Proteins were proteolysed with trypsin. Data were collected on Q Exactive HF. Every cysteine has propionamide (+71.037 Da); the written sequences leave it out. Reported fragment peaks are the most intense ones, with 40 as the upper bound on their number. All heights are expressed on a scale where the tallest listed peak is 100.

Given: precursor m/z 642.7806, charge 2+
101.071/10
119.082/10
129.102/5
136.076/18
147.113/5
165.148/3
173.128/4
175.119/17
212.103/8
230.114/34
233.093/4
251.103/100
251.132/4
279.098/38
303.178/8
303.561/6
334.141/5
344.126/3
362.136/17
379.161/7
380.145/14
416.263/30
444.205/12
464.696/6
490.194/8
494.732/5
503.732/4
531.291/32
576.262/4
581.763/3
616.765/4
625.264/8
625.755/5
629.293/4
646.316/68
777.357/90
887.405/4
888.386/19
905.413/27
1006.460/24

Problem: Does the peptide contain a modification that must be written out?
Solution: Yes. To report: deamidation on N6.

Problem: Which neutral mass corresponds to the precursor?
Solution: 1283.547 Da [(m/z − 1.00728) × 2].

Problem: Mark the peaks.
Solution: 251.103 is a2; 777.357 is y6; 646.316 is y5; 279.098 is b2; 230.114 is int. TQ; 531.291 is y4; 416.263 is y3; 905.413 is y7; 1006.460 is y8; 888.386 is y7-NH3; 136.076 is Y immonium; 175.119 is y1; 362.136 is b3-H2O; 380.145 is b3; 444.205 is y7-H2O 2+; 101.071 is Q immonium; 490.194 is b4-H2O; 303.178 is y2; 212.103 is int. TQ-H2O; 494.732 is y8-H2O 2+; 576.262 is y9-H2O 2+; 503.732 is y8 2+; 629.293 is y5-NH3; 887.405 is y7-H2O

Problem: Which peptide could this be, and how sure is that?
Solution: DYTQMN[Deamidated]DLQR, very high, 99%

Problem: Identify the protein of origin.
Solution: Glutathione peroxidase 1 (GPX1, P00435), residues 58 to 67.

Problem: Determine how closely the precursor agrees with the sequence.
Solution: m/z (calc) = 642.7799; error = +1.1 ppm.